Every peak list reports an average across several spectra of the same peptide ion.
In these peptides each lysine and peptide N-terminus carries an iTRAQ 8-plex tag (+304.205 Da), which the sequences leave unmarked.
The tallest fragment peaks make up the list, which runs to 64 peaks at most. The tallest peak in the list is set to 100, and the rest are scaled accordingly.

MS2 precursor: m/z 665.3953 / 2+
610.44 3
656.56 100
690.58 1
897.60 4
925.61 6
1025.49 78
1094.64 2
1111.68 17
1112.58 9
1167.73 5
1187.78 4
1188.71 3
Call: TTDVTGK
P(correct): 60%
What each peak is: 656.56 p-H2O++, 690.58 y4-H2O

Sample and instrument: Sample: Arabidopsis thaliana. The data were collected using CID fragmentation. Low-resolution MS/MS; allow 0.5 m/z on fragment masses.